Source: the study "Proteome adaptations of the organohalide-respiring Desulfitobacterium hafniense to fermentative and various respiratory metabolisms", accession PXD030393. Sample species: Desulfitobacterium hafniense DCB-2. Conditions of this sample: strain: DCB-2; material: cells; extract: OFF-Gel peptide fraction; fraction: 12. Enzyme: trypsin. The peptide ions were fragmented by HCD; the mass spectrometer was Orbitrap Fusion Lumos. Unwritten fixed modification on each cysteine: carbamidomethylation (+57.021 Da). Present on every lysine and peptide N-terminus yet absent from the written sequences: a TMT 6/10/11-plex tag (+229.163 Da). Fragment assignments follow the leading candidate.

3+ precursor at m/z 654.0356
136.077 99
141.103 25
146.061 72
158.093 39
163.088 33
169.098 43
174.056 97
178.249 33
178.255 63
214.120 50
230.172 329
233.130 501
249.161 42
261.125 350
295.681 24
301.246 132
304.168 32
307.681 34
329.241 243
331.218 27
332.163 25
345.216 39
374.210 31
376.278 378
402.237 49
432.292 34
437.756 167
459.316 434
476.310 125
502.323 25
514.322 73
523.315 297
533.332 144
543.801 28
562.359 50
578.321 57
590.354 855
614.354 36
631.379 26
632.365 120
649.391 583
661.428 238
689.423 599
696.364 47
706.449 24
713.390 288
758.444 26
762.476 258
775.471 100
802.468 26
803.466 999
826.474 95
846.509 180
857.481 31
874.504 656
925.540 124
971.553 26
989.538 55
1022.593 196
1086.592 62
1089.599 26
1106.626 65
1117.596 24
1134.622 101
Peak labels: 376.278 y1 +K, 523.315 y2 +M(+15.99), 713.390 y3 +W(+3.99), 826.474 y4 +I, 989.538 y5 +Y, 1086.592 y6 +P, 543.801 y6^2, 329.241 b1 +V, 476.310 b2 +F, 533.332 b3 +G, 590.354 b4 +G, 689.423 b5 +V, 803.466 b6 +N, 874.504 b7 +A, 971.553 b8 +P, 1134.622 b9 +Y, 459.316 y2-CH4SO, 649.391 y3-CH4SO, 696.364 y3-NH3, 762.476 y4-CH4SO, 925.540 y5-CH4SO, 1022.593 y6-CH4SO, 857.481 b7-NH3, 1117.596 b9-NH3, 301.246 a1, 562.359 a4, 661.428 a5, 775.471 a6, 846.509 a7, 1106.626 a9, 141.103 AP-CO internal, 169.098 AP internal, 214.120 VN internal, 233.130 PY-CO internal, 261.125 PY internal, 304.168 IW(+3.99) internal, 332.163 APY internal, 374.210 PYI internal, 136.077 imm Y, 230.172 tag ion
Proposed sequence: VFGGVNAPYIW(+3.99)M(+15.99)K (90%)
Monoisotopic mass: 1959.0694 Da | Intensity explained: 88% | Cleavages seen: 12 of 12 | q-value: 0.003 | Neutral mass: 1959.085 Da